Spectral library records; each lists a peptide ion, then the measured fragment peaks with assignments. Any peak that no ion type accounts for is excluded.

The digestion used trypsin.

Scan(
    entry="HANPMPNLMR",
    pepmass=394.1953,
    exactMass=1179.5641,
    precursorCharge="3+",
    ions={630.337: (1000, "y(5)"), 323.146: (989, "b(3)"), 305.135: (451, "b(3)-H2O"), 110.071: (329, "imm(H)"), 420.198: (243, "b(4)"), 175.119: (241, "y(1)"), 209.103: (180, "b(2)"), 325.186: (136, "internal PNL"), 104.053: (136, "imm(M)"), 533.285: (114, "y(4)")}
)
Match confidence: 99%

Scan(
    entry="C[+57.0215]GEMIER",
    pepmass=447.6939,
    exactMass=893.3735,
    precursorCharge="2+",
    ions={548.285: (1000, "y(4)"), 734.349: (965, "y(6)"), 175.119: (841, "y(1)"), 417.245: (663, "y(3)"), 677.328: (629, "y(5)"), 133.043: (599, "a(1)"), 347.102: (529, "b(3)"), 304.161: (452, "y(2)"), 218.059: (403, "b(2)"), 190.064: (235, "a(2)"), 102.055: (190, "imm(E)"), 439.183: (179, "precursor-NH3^2+"), 438.688: (175, "precursor-H2O^2+"), 659.315: (130, "y(5)-H2O"), 287.135: (124, "y(2)-NH3")}
)
Match confidence: 99%